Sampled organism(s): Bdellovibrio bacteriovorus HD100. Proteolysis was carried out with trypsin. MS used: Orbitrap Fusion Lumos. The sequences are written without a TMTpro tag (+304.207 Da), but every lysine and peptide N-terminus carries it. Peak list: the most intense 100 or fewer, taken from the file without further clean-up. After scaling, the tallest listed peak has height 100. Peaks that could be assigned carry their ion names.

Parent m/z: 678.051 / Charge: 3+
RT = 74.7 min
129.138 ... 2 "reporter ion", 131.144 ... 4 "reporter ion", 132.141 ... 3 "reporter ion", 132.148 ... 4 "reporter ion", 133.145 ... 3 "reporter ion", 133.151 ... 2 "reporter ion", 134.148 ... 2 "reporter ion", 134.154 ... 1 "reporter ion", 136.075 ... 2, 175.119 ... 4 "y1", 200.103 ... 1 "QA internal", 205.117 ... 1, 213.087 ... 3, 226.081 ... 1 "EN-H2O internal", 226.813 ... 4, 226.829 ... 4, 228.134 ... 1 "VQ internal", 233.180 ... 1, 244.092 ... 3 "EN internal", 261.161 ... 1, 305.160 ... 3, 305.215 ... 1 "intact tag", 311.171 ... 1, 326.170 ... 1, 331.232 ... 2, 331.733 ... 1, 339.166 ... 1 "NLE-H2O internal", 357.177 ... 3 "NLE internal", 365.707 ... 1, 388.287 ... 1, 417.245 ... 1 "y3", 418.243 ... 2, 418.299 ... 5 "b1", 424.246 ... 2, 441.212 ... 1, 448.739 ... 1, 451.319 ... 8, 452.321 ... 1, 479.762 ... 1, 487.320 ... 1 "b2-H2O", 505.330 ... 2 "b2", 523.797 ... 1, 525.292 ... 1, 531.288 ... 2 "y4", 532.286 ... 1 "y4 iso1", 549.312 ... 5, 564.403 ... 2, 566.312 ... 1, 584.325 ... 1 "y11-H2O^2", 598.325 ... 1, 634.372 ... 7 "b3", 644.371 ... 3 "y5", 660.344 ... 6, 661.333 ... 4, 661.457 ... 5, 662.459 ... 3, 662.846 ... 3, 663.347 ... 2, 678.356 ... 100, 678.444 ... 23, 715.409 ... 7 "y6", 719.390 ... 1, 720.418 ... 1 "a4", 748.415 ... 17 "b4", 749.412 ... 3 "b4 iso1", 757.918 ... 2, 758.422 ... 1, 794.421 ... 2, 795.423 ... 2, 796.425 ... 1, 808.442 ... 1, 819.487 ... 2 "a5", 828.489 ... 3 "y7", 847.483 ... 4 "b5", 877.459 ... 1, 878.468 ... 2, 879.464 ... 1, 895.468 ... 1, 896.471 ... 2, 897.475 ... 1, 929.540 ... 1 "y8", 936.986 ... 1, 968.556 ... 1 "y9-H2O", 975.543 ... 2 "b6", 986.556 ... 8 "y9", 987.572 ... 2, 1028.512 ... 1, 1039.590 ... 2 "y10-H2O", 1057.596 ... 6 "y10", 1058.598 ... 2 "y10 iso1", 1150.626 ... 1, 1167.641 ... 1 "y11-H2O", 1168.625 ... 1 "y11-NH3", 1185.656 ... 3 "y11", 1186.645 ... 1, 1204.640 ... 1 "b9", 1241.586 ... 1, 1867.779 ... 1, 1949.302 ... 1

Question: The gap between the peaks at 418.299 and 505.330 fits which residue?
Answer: The distance between the peaks is 87.031, which fits the residue mass of serine (S), 87.032.

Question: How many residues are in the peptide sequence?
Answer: Number of residues: 16.

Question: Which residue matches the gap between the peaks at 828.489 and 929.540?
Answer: The gap equals 101.051 and corresponds to threonine (T), which has a residue mass of 101.048.

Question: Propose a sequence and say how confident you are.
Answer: ISENVQAGTLALNLER
Confidence in the match: near certain
Also possible: -

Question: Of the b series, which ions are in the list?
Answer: b1, b2, b3, b4, b5, b6 and b9.